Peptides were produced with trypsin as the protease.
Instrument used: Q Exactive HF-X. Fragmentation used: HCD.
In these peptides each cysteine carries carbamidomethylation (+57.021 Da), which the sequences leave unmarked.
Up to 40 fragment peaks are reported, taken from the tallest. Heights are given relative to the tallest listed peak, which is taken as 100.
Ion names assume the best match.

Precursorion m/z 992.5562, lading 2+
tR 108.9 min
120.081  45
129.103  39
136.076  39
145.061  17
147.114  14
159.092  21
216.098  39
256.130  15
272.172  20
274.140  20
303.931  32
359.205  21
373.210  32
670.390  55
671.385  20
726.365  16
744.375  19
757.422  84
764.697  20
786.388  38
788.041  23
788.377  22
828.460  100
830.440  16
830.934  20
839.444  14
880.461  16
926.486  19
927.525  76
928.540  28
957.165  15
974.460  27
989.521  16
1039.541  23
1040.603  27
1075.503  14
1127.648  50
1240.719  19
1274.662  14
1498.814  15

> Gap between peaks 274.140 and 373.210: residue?
The gap equals 99.070 and corresponds to valine (V), which has a residue mass of 99.068.

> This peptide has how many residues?
A total of 19 residues.

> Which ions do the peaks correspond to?
256.130 → b3-H2O
272.172 → y2
274.140 → b3
359.205 → y3
373.210 → b4
670.390 → y6
726.365 → b7-H2O
744.375 → b7
757.422 → y7
828.460 → y8
926.486 → b9-H2O
927.525 → y9
1040.603 → y10
1127.648 → y11
1240.719 → y12
1498.814 → y14

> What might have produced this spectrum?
{"SSVVIEELSLVASPTLSPR": 0.99}

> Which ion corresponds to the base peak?
Peak at m/z 828.460, assigned y8: the last 8 residues (ASPTLSPR), charge 1+.

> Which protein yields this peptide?
Serine/threonine-protein kinase N2 (Pkn2, Q8BWW9), residues 289 to 307.

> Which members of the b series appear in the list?
b3, b4 and b7.